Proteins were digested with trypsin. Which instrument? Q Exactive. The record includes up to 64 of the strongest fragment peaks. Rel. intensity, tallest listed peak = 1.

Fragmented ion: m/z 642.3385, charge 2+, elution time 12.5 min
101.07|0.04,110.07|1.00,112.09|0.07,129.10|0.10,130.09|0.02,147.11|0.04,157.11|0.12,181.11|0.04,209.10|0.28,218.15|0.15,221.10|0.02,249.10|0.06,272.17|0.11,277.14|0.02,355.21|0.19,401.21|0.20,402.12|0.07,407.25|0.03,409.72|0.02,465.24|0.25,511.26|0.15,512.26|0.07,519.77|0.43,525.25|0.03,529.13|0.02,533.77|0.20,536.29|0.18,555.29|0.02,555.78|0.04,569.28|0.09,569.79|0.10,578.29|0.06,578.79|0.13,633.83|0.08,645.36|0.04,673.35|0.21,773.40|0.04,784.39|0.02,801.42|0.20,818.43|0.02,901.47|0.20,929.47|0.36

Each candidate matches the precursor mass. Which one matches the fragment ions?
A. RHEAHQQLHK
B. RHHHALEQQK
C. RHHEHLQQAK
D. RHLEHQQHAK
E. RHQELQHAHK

RHLEHQQHAK, option D. Match counts for b and y ions: 2 for A, 3 for B, 4 for C, 12 for D and 5 for E.

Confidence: near certain, 99%
Explained peaks:
m/z 101.07: immonium Q
m/z 110.07: immonium H
m/z 112.09: immonium R-NH3
m/z 129.10: y1-H2O+
m/z 130.09: y1-NH3+
m/z 147.11: y1+
m/z 181.11: internal HA-CO
m/z 209.10: internal HA
m/z 218.15: y2+
m/z 277.14: b2-NH3+
m/z 355.21: y3+
m/z 401.21: b6++
m/z 407.25: b3+
m/z 465.24: b7++
m/z 525.25: b8-NH3++
m/z 533.77: b8++
m/z 536.29: b4+
m/z 555.29: y9-H2O++
m/z 555.78: y9-NH3++
m/z 569.28: b9++
m/z 569.79: b9++ 13C
m/z 633.83: precursor-NH3++
m/z 645.36: a5+
m/z 673.35: b5+
m/z 784.39: b6-NH3+
m/z 801.42: b6+
m/z 901.47: a7+
m/z 929.47: b7+